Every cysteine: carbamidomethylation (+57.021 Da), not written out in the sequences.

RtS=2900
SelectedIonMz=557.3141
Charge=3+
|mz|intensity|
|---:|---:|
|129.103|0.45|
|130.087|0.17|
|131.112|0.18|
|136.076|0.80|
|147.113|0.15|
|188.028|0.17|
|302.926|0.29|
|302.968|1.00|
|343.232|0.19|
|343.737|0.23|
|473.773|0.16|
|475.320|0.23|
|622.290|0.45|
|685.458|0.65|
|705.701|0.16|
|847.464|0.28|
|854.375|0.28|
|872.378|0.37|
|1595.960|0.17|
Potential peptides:
1) RSTYNYSLPITVKK 90%
Monoisotopic mass: 1668.9199 Da
Error: +0.3 ppm
Explained intensity: 59%
Backbone bonds with an ion: 5 of 13
Protein match: General transcription factor 3C polypeptide 5 (GTF3C5, Q9Y5Q8)
Observed mass: 1668.920 Da
Residues whose order the peaks leave open: R1-N5, Y6-S7, P9-I10, T11-K13
Peak labels: 136.076 Y immonium, 685.458 y6, 129.103 y1-H2O, 622.290 b5, 872.378 b7, 854.375 b7-H2O, 475.320 y4, 343.232 y6^2+, 130.087 y1-NH3, 147.113 y1

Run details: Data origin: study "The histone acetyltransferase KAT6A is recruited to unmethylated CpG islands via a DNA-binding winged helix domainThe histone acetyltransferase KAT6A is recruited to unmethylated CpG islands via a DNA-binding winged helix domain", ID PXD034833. The sample comes from Homo sapiens. Conditions of this sample: strain: HEK293; material: cells; extract: FLAG immunoprecipitation. Proteins were cut into peptides with trypsin. MS2 spectra: HCD, acquired on Q Exactive HF.